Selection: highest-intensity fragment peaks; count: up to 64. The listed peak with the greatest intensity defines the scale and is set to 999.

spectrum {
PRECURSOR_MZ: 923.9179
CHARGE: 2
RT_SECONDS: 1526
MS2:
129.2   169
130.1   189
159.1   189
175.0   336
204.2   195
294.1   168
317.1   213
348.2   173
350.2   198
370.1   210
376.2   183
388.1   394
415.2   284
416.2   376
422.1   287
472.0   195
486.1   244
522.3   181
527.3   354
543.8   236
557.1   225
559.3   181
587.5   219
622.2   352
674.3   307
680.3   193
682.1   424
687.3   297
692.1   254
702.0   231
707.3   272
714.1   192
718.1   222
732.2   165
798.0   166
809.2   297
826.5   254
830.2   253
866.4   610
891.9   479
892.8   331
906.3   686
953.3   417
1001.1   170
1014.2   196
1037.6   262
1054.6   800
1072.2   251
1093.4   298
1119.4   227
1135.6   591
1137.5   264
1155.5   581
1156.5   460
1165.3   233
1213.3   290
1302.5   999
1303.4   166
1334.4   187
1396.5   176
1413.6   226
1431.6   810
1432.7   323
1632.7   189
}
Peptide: SATGVEFTTSGTSNTDSGK
Probability: 99%
Mods: none
Chemical formula: C74H119N21O34
Precursor error: -0.9 ppm
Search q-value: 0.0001
Ions assigned: y2+ +GK = 204.2, y8+ = 809.2, y9+ +G = 866.4, y10+ +S = 953.3, y11+ +T = 1054.6, y12+ +T = 1155.5, y13+ +F = 1302.5, y14+ +E = 1431.6, b2+ +SA = 159.1, b4+ +TG = 317.1, b5+ +V = 416.2, b7+ +EF = 692.1, y1-H2O+ = 129.2, y1-NH3+ = 130.1, y12-H2O+ = 1137.5, b6-H2O+ = 527.3, b7-H2O+ = 674.3, a5+ or y4-H2O+ = 388.1, y14-H2O+ or a15+ = 1413.6, y12+ isotope = 1156.5, y13+ isotope = 1303.4, y14+ isotope = 1432.7

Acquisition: The sample material stems from Xenopus laevis. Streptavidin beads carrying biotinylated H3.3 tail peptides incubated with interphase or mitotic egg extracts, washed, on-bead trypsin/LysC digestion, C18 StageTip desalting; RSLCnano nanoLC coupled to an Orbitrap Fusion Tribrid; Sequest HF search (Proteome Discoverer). Experimental condition: material: egg extract; extract: biotinylated H3.3 N-terminal tail peptide pull-down, streptavidin beads. Proteins were proteolysed with trypsin. Peptide fragmentation: HCD. MS2 resolution: low (0.5 m/z tolerance).